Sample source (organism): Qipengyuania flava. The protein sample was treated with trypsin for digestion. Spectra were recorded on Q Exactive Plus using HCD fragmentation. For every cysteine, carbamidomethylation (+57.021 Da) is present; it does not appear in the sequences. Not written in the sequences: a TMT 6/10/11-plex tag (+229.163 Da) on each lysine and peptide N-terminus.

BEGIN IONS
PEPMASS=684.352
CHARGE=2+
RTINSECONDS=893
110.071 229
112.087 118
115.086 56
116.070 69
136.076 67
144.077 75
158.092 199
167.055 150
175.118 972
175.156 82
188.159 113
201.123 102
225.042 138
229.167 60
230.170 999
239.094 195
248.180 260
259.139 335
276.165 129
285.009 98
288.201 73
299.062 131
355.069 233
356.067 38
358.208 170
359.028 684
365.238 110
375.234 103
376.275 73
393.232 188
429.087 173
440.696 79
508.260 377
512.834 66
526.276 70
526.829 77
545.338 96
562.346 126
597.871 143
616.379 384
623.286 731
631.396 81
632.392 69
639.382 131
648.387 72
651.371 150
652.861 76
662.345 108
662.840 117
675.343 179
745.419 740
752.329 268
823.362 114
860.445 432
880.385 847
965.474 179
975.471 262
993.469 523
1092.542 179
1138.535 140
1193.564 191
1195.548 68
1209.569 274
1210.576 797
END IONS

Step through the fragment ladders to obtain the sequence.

Precursor neutral mass is 1366.689 Da (m/z 684.352, charge state 2+).

With water plus a proton (19.018) as the starting point, the y ladder from the C-terminus reads:
y1 175.118: +156.100 = R
y2 276.165: +101.047 = T
y3 375.234: +99.069 = V
y5 545.338: +170.104 = a gap (could be A + V, or G + L/I, in either order)
y6 616.379: +71.041 = A
y7 745.419: +129.040 = E
y8 860.445: +115.026 = D
y9 975.471: +115.026 = D
Remainder from the last y ion to MH+: 392.23 = Y with the terminal +229.16

The b ions, taken from the N-terminus, build up from a proton (1.007):
b1 393.232: +392.225 = Y with the terminal +229.16
b2 508.260: +115.028 = D
b3 623.286: +115.026 = D
b4 752.329: +129.043 = E
b5 823.362: +71.033 = A
b6 880.385: +57.023 = G
b7 993.469: +113.084 = L/I
b8 1092.542: +99.073 = V
Final b -> MH+ less water: 257.14 = a gap (could be R + T, in either order)

The peptide in the match is YDDEAGIVTR, at 1366.693 Da by calculation. Note that the steps do not separate L from I.

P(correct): 99%
Ion assignments:
112.087  R-NH3 immonium
136.076  Y immonium
158.092  y1-NH3
175.118  y1
201.123  int. VT
230.170  intact tag
259.139  y2-NH3
276.165  y2
358.208  y3-NH3
365.238  a1
375.234  y3
393.232  b1
508.260  b2
545.338  y5
616.379  y6
623.286  b3
675.343  precursor-H2O++
745.419  y7
752.329  b4
823.362  b5
860.445  y8
880.385  b6
965.474  a7
975.471  y9
993.469  b7
1092.542  b8